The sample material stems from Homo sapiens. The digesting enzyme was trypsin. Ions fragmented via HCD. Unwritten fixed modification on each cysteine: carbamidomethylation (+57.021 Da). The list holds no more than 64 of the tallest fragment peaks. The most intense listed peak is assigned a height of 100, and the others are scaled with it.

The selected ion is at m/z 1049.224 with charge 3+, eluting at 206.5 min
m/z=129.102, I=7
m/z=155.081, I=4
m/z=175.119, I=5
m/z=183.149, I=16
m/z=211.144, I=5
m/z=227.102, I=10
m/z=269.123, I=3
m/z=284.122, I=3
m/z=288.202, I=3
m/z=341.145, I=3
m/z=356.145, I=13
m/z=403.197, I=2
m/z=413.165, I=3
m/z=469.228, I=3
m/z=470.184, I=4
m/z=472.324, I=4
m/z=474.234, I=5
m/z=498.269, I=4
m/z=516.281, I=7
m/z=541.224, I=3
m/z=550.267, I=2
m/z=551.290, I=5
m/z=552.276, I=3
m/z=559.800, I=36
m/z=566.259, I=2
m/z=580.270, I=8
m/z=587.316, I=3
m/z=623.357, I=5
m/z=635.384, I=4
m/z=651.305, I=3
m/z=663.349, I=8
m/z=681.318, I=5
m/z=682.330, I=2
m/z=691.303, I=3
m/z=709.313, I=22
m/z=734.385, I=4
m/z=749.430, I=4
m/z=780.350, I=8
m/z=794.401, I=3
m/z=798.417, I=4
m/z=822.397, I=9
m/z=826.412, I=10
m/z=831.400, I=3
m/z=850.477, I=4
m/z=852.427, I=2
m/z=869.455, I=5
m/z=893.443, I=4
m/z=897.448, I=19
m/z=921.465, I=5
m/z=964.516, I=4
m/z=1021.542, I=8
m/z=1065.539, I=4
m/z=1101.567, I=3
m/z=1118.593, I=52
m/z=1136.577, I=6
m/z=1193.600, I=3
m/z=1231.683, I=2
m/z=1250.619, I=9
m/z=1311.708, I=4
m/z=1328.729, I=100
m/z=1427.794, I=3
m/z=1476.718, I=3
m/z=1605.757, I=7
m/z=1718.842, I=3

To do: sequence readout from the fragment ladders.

Converting the precursor at m/z 1049.224 (3+) to neutral mass gives 3144.650 Da.

Beginning at water plus a proton (19.018), read the y ions from the C-terminus:
y1 175.119: +156.101 = R
y2 288.202: +113.083 = L/I
y4 472.324: +184.122 = a gap that fits A + L/I (order open)
y5 635.384: +163.060 = Y
y6 749.430: +114.046 = N
y7 850.477: +101.047 = T
y8 964.516: +114.039 = N
y9 1021.542: +57.026 = G
y10 1118.593: +97.051 = P
y11 1231.683: +113.090 = L/I
y12 1328.729: +97.046 = P
y13 1427.794: +99.065 = V
Step from the final y ion to the whole peptide (MH+): 1717.86 = an unread stretch

b series, read from the N-terminus, beginning at a proton (1.007):
b(n) 403.197: +402.190 = an unread stretch
b(n) 516.281: +113.084 = L/I
b(n) 663.349: +147.068 = F
b(n) 826.412: +163.063 = Y
b(n) 897.448: +71.036 = A
b(n) 1065.539: +168.091 = a gap that fits A + P (order open)
b(n) 1136.577: +71.038 = A
b(n) 1193.600: +57.023 = G
b(n) 1250.619: +57.019 = G
b(n) 1476.718: +226.099 = a gap that fits E + P (order open)
b(n) 1605.757: +129.039 = E
b(n) 1718.842: +113.085 = L/I

These singly charged ions give only part of the sequence: [gap 402.190]LFYA[gap 168.091]AGG[gap 226.099]ELVPLPGNTNY[gap 184.122]LR. Leu and Ile weigh the same, so both are written L.

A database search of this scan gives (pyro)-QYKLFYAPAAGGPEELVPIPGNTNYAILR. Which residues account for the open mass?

402.190 = (pyro)-QYK (calculated 402.190)
168.091 = PA (calculated 168.090)
226.099 = PE (calculated 226.095)
184.122 = AI (calculated 184.121)
The whole peptide comes to 3144.628 Da, against 3144.650 measured.

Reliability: 0.99
Peak annotations: 155.08 -> int. GP, 175.12 -> y1, 183.15 -> int. PI-CO, 211.14 -> int. PI, 227.10 -> int. PE, 269.12 -> int. PGN, 284.12 -> int. GPE, 288.20 -> y2, 341.15 -> int. GGPE, 356.15 -> int. PEE, 403.20 -> b3, 413.17 -> int. GPEE, 469.23 -> int. PEEL, 472.32 -> y4, 498.27 -> b4-H2O, 516.28 -> b4, 551.29 -> y10-NH3^2+, 559.80 -> y10^2+, 635.38 -> y5, 663.35 -> b5, 749.43 -> y6, 798.42 -> a6, 826.41 -> b6, 850.48 -> y7, 869.46 -> a7, 897.45 -> b7, 964.52 -> y8, 1021.54 -> y9, 1065.54 -> b9, 1101.57 -> y10-NH3, 1118.59 -> y10, 1136.58 -> b10, 1193.60 -> b11, 1231.68 -> y11, 1250.62 -> b12, 1311.71 -> y12-NH3, 1328.73 -> y12, 1427.79 -> y13, 1476.72 -> b14, 1605.76 -> b15, 1718.84 -> b16